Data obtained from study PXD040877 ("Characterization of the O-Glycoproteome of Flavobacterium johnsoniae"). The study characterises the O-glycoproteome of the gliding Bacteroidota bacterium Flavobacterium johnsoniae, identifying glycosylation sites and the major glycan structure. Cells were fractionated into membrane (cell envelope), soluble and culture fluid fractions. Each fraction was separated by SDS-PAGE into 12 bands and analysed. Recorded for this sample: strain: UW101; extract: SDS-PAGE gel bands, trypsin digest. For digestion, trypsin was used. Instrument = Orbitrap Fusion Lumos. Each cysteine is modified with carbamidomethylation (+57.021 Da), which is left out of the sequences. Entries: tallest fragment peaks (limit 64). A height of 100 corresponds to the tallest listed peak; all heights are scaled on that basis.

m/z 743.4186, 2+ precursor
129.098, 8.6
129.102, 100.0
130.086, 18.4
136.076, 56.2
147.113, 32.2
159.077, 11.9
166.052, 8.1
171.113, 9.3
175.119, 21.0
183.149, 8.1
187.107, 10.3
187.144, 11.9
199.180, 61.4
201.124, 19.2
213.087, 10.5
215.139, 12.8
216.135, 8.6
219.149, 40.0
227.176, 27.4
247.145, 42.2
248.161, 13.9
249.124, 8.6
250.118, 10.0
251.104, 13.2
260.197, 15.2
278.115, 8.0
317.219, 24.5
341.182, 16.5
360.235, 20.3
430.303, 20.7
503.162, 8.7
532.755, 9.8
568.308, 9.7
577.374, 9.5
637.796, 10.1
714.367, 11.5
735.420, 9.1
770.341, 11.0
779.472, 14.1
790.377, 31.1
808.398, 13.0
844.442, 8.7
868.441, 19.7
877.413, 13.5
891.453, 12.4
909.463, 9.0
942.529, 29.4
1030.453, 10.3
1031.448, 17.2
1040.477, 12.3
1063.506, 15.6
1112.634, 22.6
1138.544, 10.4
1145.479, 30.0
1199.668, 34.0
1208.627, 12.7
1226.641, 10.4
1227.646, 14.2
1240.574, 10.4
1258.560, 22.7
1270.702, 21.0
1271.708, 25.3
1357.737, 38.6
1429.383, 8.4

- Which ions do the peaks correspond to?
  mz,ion
147.113,y1+ +K
260.197,y2+ +L
317.219,y3+ +G
430.303,y4+ +L
577.374,y5+ +F
779.472,y7+ +TT
942.529,y8+ +Y
1112.634,y10+ +GL
1199.668,y11+ +S
1270.702,y12+ +A
1357.737,y13+ +S
216.135,b2+ +KS
909.463,b9+
1226.641,b12+ +FLG
129.102,y1-H2O+
130.086,y1-NH3+
891.453,b9-H2O+
1208.627,b12-H2O+
136.076,immonium Y
1227.646,b12+ isotope
1271.708,y12+ isotope

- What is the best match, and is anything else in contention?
  KSASGLYTTFLGLK, near certain, 99%

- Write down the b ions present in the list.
  b2, b9 and b12.

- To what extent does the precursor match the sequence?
  The error is -0.8 ppm, given a calculated m/z of 743.4192.